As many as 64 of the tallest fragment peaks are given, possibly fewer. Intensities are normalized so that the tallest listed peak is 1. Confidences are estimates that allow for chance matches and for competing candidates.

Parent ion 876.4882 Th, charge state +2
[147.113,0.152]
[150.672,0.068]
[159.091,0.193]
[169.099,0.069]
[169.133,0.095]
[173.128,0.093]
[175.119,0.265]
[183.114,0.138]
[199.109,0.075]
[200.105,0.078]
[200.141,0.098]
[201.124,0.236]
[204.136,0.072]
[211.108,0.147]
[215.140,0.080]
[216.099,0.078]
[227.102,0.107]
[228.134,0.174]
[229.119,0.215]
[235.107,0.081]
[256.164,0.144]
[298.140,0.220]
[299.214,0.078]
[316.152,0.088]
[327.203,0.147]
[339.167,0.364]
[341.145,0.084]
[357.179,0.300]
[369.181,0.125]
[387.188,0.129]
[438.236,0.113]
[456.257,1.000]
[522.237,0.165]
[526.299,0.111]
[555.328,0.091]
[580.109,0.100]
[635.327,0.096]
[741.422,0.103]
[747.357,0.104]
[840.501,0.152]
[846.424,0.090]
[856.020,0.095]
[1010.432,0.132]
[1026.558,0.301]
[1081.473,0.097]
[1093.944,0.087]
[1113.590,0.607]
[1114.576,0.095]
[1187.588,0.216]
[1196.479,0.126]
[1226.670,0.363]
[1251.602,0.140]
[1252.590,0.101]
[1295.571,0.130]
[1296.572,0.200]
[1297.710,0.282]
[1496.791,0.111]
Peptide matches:
  AAIAQALSGEVSVVPPSR (confidence 0.99)
PTMs: none
Formula: C76H130N22O25
Theoretical neutral mass: 1750.9577 Da
Precursor error: +2.3 ppm
Matched intensity: 55%
Cleavages seen: 11 of 17
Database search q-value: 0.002
Annotated peaks: 456.257 y4; 1113.590 y11; 1226.670 y12; 1026.558 y10; 1297.710 y13; 175.119 y1; 201.124 int. LS; 298.140 int. EVS-18; 229.119 int. EV; 840.501 y8; 211.108 int. EV-18; 327.203 b4; 256.164 b3; 183.114 int. LS-18; 387.188 int. LSGE; 438.236 b5-17; 1496.791 y15; 526.299 b6; 741.422 y7; 173.128 int. LS-28; 555.328 y5; 316.152 int. EVS; 200.105 int. AQ

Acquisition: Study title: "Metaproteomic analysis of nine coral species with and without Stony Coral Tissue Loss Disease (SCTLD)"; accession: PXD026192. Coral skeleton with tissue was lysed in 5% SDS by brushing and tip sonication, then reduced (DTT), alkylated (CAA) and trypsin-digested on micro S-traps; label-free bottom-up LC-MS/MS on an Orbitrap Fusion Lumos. The sample: organism: Pseudodiploria clivosa; material: coral nubbin (tissue with skeleton). The digest was prepared with trypsin. MS used: Orbitrap Fusion Lumos.